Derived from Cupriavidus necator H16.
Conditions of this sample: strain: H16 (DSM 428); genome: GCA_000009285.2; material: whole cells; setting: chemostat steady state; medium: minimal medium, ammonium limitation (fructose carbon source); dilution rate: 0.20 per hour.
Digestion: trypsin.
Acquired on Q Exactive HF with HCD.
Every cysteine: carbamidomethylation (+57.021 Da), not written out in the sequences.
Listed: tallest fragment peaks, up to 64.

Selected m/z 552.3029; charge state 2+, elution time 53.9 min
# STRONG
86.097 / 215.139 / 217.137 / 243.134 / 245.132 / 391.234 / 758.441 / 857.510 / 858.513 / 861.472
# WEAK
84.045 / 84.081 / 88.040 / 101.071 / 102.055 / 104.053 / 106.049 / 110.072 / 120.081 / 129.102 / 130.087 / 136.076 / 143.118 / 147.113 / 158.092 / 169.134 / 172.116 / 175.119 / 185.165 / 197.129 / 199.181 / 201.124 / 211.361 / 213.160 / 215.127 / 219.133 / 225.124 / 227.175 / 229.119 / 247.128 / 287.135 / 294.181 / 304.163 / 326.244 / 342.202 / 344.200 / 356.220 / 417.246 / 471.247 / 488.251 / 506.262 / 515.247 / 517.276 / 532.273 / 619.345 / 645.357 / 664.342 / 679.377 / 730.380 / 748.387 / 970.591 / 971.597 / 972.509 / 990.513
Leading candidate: LEIEIDPFK
Confidence in the match: 0.99
Could also be: none
Modifications: none; Elemental formula: C52H82N10O16; Precursor error: +0.2 ppm; Matched intensity: 48%; Backbone bonds with an ion: 8 of 8; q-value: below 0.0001
Matched peaks: 84.045 -> immonium E-H2O, 84.081 -> immonium K-NH3, 86.097 -> immonium L/I, 88.040 -> immonium D, 102.055 -> immonium E, 120.081 -> immonium F, 129.102 -> y1-H2O, 130.087 -> y1-NH3, 147.113 -> y1, 201.124 -> int(ID-CO), 215.139 -> a2, 225.124 -> b2-H2O, 229.119 -> int(ID), 243.134 -> b2, 294.181 -> y2, 356.220 -> b3, 391.234 -> y3, 471.247 -> int(IEID), 488.251 -> y4-H2O, 506.262 -> y4, 619.345 -> y5, 730.380 -> y6-H2O, 748.387 -> y6, 861.472 -> y7, 972.509 -> y8-H2O, 990.513 -> y8